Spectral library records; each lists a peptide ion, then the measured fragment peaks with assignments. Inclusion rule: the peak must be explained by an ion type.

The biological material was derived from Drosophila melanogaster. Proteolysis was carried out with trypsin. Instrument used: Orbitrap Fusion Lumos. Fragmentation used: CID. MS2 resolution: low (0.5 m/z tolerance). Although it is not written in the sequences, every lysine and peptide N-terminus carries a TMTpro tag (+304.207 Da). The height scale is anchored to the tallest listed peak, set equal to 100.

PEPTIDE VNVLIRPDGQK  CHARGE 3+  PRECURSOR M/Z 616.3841
404.33 | 4 <b1>
424.93 | 2 <y5(2+)>
451.39 | 4 <y1>
452.30 | 1 <y1 iso1>
500.56 | 10 <b6(2+)>
606.68 | 100 <b8(2+)>
610.69 | 9 <p-18(3+)>
636.47 | 39 <y3>
637.44 | 12 <y3 iso1>
699.18 | 2 <b10(2+)>
722.72 | 9 <y10(2+)>
730.58 | 4 <b4>
731.56 | 2 <b4 iso1>
1211.82 | 1 <b8>
How sure: 0.99

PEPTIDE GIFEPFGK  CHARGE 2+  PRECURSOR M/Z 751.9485
362.27 | 29 <b1>
447.41 | 23 <a2>
451.28 | 41 <y1>
452.27 | 11 <y1 iso1>
475.35 | 53 <b2>
476.23 | 7 <b2 iso1>
508.36 | 58 <y2>
594.53 | 13 <a3>
622.43 | 60 <b3>
623.58 | 10 <b3 iso1>
638.40 | 21 <y3-17>
655.40 | 11 <y3>
743.05 | 100 <p-18(2+)>
863.50 | 13 <y5-18>
881.57 | 23 <y5>
882.57 | 5 <y5 iso1>
967.59 | 5 <a6>
995.57 | 27 <b6>
1028.55 | 58 <y6>
1029.52 | 15 <y6 iso1>
1052.62 | 16 <b7>
1141.69 | 11 <y7>
How sure: 0.95

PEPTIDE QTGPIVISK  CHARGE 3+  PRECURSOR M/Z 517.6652
326.31 | 7 <y3(2+)>
375.90 | 5 <y4(2+)>
401.24 | 5 <b5(2+)>
451.08 | 100 <b6(2+)>
507.46 | 83 <b7(2+)>
508.85 | 19 <y7(2+)>
538.39 | 54 <y2>
539.39 | 6 <y2 iso1>
541.98 | 5 <b8-18(2+)>
550.95 | 59 <b8(2+)>
651.43 | 18 <y3>
652.47 | 5 <y3 iso1>
750.55 | 3 <y4>
801.54 | 5 <b5>
802.58 | 2 <b5 iso1>
900.57 | 8 <b6>
901.59 | 2 <b6 iso1>
How sure: 0.99

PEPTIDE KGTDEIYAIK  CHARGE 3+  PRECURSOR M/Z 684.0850
451.33 | 45 <y1>
452.37 | 10 <y1 iso1>
505.94 | 100 <b4(2+)>
564.41 | 28 <y2>
565.42 | 11 <y2 iso1>
570.55 | 50 <b5(2+)>
627.12 | 97 <b6(2+)>
635.45 | 27 <y3>
636.39 | 12 <y3 iso1>
678.43 | 29 <p-18(3+)>
708.63 | 61 <b7(2+)>
743.90 | 33 <b8(2+)>
798.53 | 40 <y4>
799.52 | 16 <y4 iso1>
800.49 | 27 <b9(2+)>
911.58 | 26 <y5>
912.54 | 9 <y5 iso1>
1040.66 | 24 <y6>
1041.64 | 19 <y6 iso1>
How sure: 0.90
Next best: KGSEELYAIK 0.10

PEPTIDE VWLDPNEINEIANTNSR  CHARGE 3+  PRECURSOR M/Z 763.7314
404.31 | 14 <b1>
477.22 | 27 <y4>
573.28 | 9 <y5-18>
574.32 | 10 <y5-17>
579.89 | 65 <b7(2+)>
590.46 | 9 <b2>
591.33 | 49 <y5>
592.22 | 8 <y5 iso1>
636.28 | 25 <b8(2+)>
644.38 | 18 <y6-18>
662.37 | 73 <y6>
663.45 | 8 <y6 iso1>
675.52 | 7 <a3>
703.48 | 24 <b3>
704.49 | 8 <b3 iso1>
736.45 | 25 <y13(2+)>
775.43 | 31 <y7>
776.53 | 9 <y7 iso1>
814.58 | 100 <b11(2+)>
818.42 | 98 <b4>
819.33 | 27 <b4 iso1>
850.06 | 63 <b12(2+)>
904.49 | 12 <y8>
957.59 | 46 <b14(2+)>
1018.54 | 39 <y9>
1019.52 | 6 <y9 iso1>
1029.59 | 6 <b6>
1131.58 | 7 <y10>
1132.58 | 4 <y10 iso1>
1158.68 | 38 <b7>
1159.65 | 5 <b7 iso1>
1271.74 | 31 <b8>
1272.71 | 10 <b8 iso1>
How sure: 0.99